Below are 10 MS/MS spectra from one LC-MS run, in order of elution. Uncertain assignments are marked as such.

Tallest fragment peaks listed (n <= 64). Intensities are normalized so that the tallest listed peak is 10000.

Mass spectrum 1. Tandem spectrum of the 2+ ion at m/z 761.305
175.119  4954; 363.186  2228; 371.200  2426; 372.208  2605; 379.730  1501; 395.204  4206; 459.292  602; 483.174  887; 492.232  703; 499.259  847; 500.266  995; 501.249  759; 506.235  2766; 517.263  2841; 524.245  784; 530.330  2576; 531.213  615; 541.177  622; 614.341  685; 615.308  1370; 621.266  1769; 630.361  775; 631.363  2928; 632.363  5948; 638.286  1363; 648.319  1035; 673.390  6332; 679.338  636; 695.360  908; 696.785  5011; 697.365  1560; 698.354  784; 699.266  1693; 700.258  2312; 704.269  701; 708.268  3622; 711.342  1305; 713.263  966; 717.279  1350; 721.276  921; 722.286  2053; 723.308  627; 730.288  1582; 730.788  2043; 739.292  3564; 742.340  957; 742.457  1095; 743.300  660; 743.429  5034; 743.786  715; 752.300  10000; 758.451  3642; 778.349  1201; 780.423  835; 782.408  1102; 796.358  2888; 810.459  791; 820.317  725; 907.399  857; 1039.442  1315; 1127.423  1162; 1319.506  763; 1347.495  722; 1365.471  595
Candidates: {"ETTENESANEGYR + a sodium ion in place of a proton (+21.982 Da) (site open)": "very likely, 90%"}
Identified fragments: 175.119 = y1+; 395.204 = y3+; 524.245 = y4+; 638.286 = y5+; 796.358 = y7+; 1039.442 = y9+; 483.174 = b4+; 1347.495 = b12+; 506.235 = y4-H2O+; 621.266 = y5-NH3+; 778.349 = y7-H2O+; 1319.506 = a12+; 752.300 = prec-H2O++

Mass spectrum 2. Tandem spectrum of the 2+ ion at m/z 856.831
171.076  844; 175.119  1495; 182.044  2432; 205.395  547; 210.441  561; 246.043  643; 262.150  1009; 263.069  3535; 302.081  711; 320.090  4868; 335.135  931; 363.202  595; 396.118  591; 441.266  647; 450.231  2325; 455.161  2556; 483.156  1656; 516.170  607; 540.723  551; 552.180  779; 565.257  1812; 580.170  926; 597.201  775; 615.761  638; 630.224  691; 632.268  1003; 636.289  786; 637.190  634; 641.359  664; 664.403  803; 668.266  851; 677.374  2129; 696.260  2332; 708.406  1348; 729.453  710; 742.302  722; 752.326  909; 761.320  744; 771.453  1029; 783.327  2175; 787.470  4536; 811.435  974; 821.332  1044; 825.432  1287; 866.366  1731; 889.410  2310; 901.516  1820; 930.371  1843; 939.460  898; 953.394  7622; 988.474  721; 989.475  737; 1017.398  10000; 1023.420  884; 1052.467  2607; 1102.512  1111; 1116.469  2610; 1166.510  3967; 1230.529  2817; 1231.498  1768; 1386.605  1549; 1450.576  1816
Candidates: {"DM[Oxidation]GYNVSMM[Dioxidation]ADSTSR": "toss-up, 50%", "DM[Oxidation]GYNVSM[Dioxidation]MADSTSR": "toss-up, 40%"}
Identified fragments, assuming the first: 175.119 = y1+; 262.150 = y2+; 363.202 = y3+; 450.231 = y4+; 565.257 = y5+; 636.289 = y6+; 930.371 = y8+; 1017.398 = y9+; 1116.469 = y10+; 1230.529 = y11+; 615.761 = y11++; 1450.576 = y13+; 263.069 = b2+; 320.090 = b3+; 483.156 = b4+; 597.201 = b5+; 696.260 = b6+; 302.081 = b3-H2O+; 580.170 = b5-NH3+; 632.268 = b6-CH4SO+; 455.161 = a4+; 668.266 = a6+; 335.135 = int(GYN)

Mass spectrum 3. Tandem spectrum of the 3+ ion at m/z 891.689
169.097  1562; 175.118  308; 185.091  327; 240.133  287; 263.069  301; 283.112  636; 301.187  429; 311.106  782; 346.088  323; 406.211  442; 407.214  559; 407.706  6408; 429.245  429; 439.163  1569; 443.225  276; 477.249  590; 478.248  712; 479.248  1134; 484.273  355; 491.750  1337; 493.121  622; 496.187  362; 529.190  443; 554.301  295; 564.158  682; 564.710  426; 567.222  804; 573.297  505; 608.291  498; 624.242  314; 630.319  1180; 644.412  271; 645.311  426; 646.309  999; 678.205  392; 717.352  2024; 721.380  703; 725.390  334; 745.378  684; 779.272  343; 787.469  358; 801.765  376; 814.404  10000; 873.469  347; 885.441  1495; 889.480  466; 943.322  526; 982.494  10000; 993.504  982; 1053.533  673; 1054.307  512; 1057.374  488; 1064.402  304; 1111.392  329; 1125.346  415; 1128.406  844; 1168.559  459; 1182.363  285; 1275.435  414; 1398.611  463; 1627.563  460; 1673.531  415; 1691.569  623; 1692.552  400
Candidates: {"M[Dioxidation]YQGAGGDMGGAM[Oxidation]DDDAPAPSGGSGAGPK": "toss-up, 55%", "MYQGAGGDM[Dioxidation]GGAM[Oxidation]DDDAPAPSGGSGAGPK": "long shot, 35%"}
Identified fragments, assuming the first: 301.187 = y3+; 429.245 = y5+; 573.297 = y7+; 630.319 = y8+; 717.352 = y9+; 814.404 = y10+; 407.706 = y10++; 885.441 = y11+; 443.225 = y11++; 982.494 = y12+; 491.750 = y12++; 1053.533 = y13+; 1168.559 = y14+; 1398.611 = y16+; 943.322 = b9+; 1057.374 = b11+; 1128.406 = b12+; 1275.435 = b13+; 1691.569 = b17+; 1627.563 = b17-CH4SO+; 169.097 = int(AP); 185.091 = int(PS); 240.133 = int(APA); 263.069 = int(M[Oxidation]D); 346.088 = int(DDD); 493.121 = int(M[Oxidation]DDD)

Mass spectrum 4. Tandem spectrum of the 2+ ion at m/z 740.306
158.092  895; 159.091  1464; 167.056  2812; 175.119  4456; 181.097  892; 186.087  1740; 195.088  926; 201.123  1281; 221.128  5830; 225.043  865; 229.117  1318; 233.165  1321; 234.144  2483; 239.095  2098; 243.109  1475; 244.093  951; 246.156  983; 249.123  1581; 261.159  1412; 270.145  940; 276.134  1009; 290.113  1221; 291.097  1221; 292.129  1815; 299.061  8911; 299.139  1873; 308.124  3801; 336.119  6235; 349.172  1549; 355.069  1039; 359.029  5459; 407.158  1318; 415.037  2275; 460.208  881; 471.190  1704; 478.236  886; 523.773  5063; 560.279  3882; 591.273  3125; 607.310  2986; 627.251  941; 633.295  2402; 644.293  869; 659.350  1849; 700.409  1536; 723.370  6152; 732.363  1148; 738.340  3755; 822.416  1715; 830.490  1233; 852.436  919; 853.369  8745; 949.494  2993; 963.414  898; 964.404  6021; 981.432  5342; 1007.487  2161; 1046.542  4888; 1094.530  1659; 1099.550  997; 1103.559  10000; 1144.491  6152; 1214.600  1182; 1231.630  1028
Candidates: {"N[Deamidated]GYYQDFNQDSK": "very likely, 95%"}
Elemental formula: C64H86N16O25
Calculated monoisotopic mass: 1478.5950 Da
Bonds covered: 7 of 11
Identified fragments: 234.144 = y2+; 349.172 = y3+; 591.273 = y5+; 738.340 = y6+; 853.369 = y7+; 981.432 = y8+; 1144.491 = y9+; 336.119 = b3+; 460.208 = y4-NH3+; 963.414 = y8-H2O+; 964.404 = y8-NH3+; 308.124 = a3+; 407.158 = int(YQD)

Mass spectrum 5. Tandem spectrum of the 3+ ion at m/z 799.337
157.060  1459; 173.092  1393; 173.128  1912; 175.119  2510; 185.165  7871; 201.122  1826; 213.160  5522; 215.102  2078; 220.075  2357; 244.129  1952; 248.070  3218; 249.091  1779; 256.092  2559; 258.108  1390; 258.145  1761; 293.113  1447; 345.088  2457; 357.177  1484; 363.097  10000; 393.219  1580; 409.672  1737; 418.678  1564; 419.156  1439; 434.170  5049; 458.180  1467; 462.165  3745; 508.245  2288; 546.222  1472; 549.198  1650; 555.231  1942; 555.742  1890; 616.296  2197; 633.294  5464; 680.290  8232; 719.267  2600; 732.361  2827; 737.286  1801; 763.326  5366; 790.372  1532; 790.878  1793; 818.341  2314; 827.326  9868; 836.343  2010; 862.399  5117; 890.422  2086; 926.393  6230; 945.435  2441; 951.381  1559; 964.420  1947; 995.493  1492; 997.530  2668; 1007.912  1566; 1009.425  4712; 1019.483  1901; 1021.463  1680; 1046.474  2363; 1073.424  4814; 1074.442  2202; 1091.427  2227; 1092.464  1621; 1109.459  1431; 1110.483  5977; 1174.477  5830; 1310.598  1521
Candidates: {"C[Carbamidomethyl]SDVSSTVDASLTMVM[Dioxidation]GDDM[Oxidation]VK": "toss-up, 55%", "C[Carbamidomethyl]SDVSSTVDASLTM[Oxidation]VMGDDM[Dioxidation]VK": "long shot, 20%", "C[Carbamidomethyl]SDVSSTVDASLTM[Oxidation]VM[Dioxidation]GDDMVK": "long shot, 10%"}
Identified fragments, assuming the first: 393.219 = y3+; 508.245 = y4+; 680.290 = y6+; 1073.424 = y9+; 1174.477 = y10+; 248.070 = b2+; 363.097 = b3+; 462.165 = b4+; 549.198 = b5+; 737.286 = b7+; 836.343 = b8+; 951.381 = b9+; 1109.459 = b11+; 616.296 = y6-CH4SO+; 1110.483 = y10-CH4SO+; 1310.598 = y12-CH4SO+; 345.088 = b3-H2O+; 719.267 = b7-H2O+; 818.341 = b8-H2O+; 1091.427 = b11-H2O+; 220.075 = a2+; 434.170 = a4+

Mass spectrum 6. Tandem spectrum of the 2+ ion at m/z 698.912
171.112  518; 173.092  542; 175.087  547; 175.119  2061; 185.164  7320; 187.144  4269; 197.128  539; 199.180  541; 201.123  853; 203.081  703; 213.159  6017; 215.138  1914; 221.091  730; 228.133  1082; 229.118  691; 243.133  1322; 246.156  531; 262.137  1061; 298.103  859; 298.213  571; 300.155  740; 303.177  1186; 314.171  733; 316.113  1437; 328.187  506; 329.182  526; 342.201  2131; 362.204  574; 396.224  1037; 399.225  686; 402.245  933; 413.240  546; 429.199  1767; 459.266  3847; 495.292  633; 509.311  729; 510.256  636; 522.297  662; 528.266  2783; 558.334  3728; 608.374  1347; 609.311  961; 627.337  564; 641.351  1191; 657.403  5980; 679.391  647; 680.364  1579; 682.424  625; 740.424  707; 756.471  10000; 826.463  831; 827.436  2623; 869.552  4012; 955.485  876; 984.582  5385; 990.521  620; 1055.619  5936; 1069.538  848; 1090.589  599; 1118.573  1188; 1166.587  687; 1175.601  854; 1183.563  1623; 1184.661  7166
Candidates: {"VLEADIVVVGVGAR": "near certain, 99%"}
Elemental formula: C62H109N17O19
Calculated monoisotopic mass: 1395.8086 Da
Bonds covered: 12 of 13
Identified fragments: 175.119 = y1+; 246.156 = y2+; 303.177 = y3+; 402.245 = y4+; 459.266 = y5+; 558.334 = y6+; 657.403 = y7+; 756.471 = y8+; 869.552 = y9+; 984.582 = y10+; 1055.619 = y11+; 1184.661 = y12+; 213.159 = b2+; 342.201 = b3+; 413.240 = b4+; 528.266 = b5+; 641.351 = b6+; 740.424 = b7+; 510.256 = b5-H2O+; 185.164 = a2+; 201.123 = int(DI-CO); 215.138 = int(LE-CO); 228.133 = int(VGA); 229.118 = int(DI); 243.133 = int(LE); 298.103 = int(EAD-H2O); 298.213 = int(VVV); 300.155 = int(ADI); 314.171 = int(LEA); 316.113 = int(EAD); 328.187 = int(DIV); 399.225 = int(ADIV); 429.199 = int(LEAD)

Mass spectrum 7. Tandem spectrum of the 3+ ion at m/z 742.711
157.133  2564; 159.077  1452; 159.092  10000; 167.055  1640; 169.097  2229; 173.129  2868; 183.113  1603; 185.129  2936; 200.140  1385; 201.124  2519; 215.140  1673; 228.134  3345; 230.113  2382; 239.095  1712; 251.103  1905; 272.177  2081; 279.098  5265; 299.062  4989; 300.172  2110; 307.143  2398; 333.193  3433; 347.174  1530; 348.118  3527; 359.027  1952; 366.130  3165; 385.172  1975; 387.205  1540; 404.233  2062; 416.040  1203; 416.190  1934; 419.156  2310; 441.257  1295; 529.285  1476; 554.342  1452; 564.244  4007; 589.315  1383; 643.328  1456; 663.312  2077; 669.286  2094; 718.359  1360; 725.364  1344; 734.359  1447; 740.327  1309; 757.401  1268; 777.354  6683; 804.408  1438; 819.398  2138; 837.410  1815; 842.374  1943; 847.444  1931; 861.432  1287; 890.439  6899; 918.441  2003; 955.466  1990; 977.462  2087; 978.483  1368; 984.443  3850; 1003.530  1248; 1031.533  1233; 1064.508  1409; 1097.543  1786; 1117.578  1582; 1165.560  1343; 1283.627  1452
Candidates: {"IASTYSDVLSANILNVEQC[Carbamidomethyl]K as its M+1 isotope": "very likely, 90%"}
Elemental formula: C95H157N25O34S
Calculated monoisotopic mass: 2224.1045 Da
Bonds covered: 8 of 19
Identified fragments: 307.143 = y2+; 564.244 = y4+; 663.312 = y5+; 777.354 = y6+; 890.439 = y7+; 1003.530 = y8+; 1117.578 = y9+; 185.129 = b2+; 918.441 = y16-NH3++; 819.398 = b8-H2O+; 157.133 = a2+; 348.118 = int(YSD-H2O); 366.130 = int(YSD)

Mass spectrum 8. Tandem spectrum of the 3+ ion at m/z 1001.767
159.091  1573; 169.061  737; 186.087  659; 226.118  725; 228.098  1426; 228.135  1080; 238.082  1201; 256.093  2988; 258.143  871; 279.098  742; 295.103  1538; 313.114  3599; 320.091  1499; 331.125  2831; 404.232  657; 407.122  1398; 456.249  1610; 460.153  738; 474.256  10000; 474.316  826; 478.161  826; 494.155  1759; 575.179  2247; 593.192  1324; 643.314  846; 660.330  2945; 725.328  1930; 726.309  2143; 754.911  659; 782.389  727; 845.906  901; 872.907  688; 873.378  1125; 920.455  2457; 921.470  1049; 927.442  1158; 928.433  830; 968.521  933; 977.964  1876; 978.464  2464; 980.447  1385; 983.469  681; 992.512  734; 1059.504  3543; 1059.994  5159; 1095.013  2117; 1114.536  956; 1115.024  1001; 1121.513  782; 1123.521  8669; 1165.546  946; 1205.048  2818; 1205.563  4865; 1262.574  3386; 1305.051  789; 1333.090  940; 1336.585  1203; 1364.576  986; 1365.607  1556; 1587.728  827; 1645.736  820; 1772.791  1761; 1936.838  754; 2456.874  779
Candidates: {"GSSGGMDYGAYTYENLEREPYWPTEK as its M+3 isotope": "very likely, 90%"}
Elemental formula: C133H186N32O46S
Calculated monoisotopic mass: 2999.2920 Da
Bonds covered: 11 of 25
Identified fragments: 474.256 = y4+; 660.330 = y5+; 920.455 = y7+; 845.906 = y13++; 927.442 = y14++; 977.964 = y15++; 1059.504 = y16++; 1095.013 = y17++; 1123.521 = y18++; 1205.048 = y19++; 1262.574 = y20++; 258.143 = y2-H2O+; 456.249 = y4-H2O+; 643.314 = y5-NH3+; 1114.536 = y18-H2O++; 1115.024 = y18-NH3++; 228.135 = int(NL); 279.098 = int(DY); 159.091 = immonium W; 978.464 = y15++ 13C

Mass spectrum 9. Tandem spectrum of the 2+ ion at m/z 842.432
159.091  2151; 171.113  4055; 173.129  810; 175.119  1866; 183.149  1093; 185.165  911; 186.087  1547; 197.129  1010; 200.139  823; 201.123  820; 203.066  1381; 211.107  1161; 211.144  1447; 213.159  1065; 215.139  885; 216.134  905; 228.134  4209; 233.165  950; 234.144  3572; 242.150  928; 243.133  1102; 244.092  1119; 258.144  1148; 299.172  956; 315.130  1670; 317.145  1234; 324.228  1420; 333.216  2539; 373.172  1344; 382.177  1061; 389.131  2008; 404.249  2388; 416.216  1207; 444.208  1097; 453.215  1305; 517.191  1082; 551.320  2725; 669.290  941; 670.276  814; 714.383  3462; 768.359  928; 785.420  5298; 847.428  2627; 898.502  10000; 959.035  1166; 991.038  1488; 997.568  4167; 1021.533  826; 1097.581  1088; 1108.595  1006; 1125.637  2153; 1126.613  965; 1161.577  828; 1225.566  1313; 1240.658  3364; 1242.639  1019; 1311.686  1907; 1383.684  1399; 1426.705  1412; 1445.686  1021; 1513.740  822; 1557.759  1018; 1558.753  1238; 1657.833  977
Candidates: {"GLSDADQVLAYFAVSK": "likely, 75%"}
Identified fragments: 234.144 = y2+; 333.216 = y3+; 404.249 = y4+; 551.320 = y5+; 714.383 = y6+; 785.420 = y7+; 898.502 = y8+; 997.568 = y9+; 1125.637 = y10+; 1240.658 = y11+; 1311.686 = y12+; 1426.705 = y13+; 1513.740 = y14+; 171.113 = b2+; 258.144 = b3+; 373.172 = b4+; 444.208 = b5+; 216.134 = y2-H2O+; 1108.595 = y10-NH3+; 669.290 = b7-H2O+; 670.276 = b7-NH3+; 768.359 = b8-H2O+; 416.216 = a5+; 173.129 = int(LS-CO); 185.165 = int(VL-CO); 200.139 = int(QV-CO); 201.123 = int(LS); 203.066 = int(SD); 213.159 = int(VL); 228.134 = int(QV); 244.092 = int(DQ); 315.130 = int(ADQ); 382.177 = int(AYF); 389.131 = int(SDAD); 453.215 = int(AYFA)

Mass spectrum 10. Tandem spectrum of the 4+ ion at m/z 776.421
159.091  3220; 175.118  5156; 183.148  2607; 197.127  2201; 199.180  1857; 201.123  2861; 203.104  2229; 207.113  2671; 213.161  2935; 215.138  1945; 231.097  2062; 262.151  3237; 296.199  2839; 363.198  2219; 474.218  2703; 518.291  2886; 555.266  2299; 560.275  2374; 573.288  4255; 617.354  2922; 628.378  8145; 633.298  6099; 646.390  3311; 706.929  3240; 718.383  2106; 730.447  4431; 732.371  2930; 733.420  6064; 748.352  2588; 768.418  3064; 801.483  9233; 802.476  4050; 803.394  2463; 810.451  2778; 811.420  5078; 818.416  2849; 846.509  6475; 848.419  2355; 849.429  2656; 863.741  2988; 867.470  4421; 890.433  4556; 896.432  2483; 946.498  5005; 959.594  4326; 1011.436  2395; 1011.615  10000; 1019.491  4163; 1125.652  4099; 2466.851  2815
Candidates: {"SFAEALEVVPYTLAENAGLNPIAIVTELR as its M+2 isotope": "very likely, 85%"}
Elemental formula: C141H226N34O44
Calculated monoisotopic mass: 3099.6492 Da
Bonds covered: 9 of 28
Identified fragments: 175.118 = y1+; 518.291 = y4+; 617.354 = y5+; 730.447 = y6+; 801.483 = y7+; 1011.615 = y9+; 1125.652 = y10+; 748.352 = b7+; 946.498 = b9+; 207.113 = a2+

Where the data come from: The biological source of the sample is Nicotiana benthamiana. Protease for the digest: trypsin. Precursors were fragmented using HCD; instrument: Q Exactive.